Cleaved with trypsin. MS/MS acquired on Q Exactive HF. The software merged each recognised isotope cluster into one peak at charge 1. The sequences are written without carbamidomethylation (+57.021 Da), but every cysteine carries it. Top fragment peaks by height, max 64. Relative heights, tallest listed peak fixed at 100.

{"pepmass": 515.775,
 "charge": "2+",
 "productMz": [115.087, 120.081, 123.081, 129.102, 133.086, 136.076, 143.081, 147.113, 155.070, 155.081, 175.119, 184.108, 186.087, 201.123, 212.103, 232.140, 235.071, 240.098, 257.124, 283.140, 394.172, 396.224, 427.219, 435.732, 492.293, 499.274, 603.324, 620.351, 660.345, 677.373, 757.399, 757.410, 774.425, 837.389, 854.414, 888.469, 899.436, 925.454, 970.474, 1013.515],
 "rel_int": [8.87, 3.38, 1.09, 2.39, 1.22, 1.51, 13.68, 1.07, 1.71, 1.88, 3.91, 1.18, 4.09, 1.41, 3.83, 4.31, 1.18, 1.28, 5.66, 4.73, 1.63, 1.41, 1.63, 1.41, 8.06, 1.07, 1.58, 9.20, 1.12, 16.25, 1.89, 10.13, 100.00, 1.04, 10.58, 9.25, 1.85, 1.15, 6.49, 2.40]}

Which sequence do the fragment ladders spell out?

The precursor is at m/z 515.775, its charge is 2+, and its neutral mass is 1029.535 Da.

Starting from water plus a proton (19.018), the y series reads from the C-terminus:
y1 175.119: +156.101 = R
y2 232.140: +57.021 = G
y4 492.293: +260.153 = tentatively F + L/I, order unknown
y5 620.351: +128.058 = Q
y6 677.373: +57.022 = G
y7 774.425: +97.052 = P
y8 888.469: +114.044 = N
From the last y ion up to MH+: 142.07 = maybe A + A

Beginning at a proton (1.007), read the b ions from the N-terminus:
b2 143.081: +142.074 = maybe A + A
b3 257.124: +114.043 = N

The steps fix <gap 142.074>NPGQ<gap 260.153>GR, where a mass stands for residues that they leave open.

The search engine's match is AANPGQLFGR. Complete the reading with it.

142.074 = AA (calculated 142.074)
260.153 = LF (calculated 260.152)
Its calculated mass is 1029.536 Da, and the precursor gives 1029.535.

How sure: very strong
Peak labels:
a2	115.09
imm(F)	120.08
b2	143.08
int PG	155.08
y1	175.12
int NP-CO	184.11
int AN	186.09
int NP	212.10
y2	232.14
b3-NH3	240.10
b3	257.12
int ANP	283.14
b5-NH3	394.17
int PGQL	396.22
y4	492.29
y5-NH3	603.32
y5	620.35
y6-NH3	660.35
y6	677.37
y7-NH3	757.40
y7	774.43
y8	888.47